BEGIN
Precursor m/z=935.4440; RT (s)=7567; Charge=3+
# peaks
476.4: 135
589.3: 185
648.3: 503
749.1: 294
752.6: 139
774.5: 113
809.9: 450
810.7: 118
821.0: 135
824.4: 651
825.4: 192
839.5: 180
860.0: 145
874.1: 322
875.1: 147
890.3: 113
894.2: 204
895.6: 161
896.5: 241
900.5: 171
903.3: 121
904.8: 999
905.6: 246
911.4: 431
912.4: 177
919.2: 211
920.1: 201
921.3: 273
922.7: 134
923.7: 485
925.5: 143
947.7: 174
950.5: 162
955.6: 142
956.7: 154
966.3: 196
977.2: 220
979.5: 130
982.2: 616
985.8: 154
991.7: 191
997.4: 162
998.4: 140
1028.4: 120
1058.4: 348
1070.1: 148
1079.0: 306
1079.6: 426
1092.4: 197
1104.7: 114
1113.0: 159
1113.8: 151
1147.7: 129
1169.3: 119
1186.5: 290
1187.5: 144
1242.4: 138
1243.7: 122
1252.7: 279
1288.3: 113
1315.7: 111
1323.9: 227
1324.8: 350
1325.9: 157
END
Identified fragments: y8 824.4; y9 +S 911.4; y10 +F 1058.4; y11 +Q 1186.5; y16^2 904.8; y18^2 +FT 1028.4; y19^2 +T 1079.0; y22^2 +MTD 1252.7; b4 648.3; b6 +TF 896.5; b7 +T 997.4; b11^2 752.6; b12^2 +D 809.9; b13^2 +Q 874.1; b14^2 +F 947.7; b17^2 +SPF 1113.0; b22^2 1315.7; b7-H2O 979.5; b15-H2O^2 982.2; b18-H2O^2 1147.7; y8 13C 825.4; y9 13C 912.4; y11 13C 1187.5
Top candidate: [TMT6plex]-AMTDTFTLQAH[Carbamidomethyl]DQFSPFSSSSGR (prob. 70%)

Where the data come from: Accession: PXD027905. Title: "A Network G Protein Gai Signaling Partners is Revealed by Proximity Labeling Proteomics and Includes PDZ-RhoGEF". The biological material was derived from Homo sapiens. The proteins were cleaved with trypsin. Instrument: Orbitrap Fusion; fragmentation: CID. The fragment scans are low resolution (about ±0.5 m/z).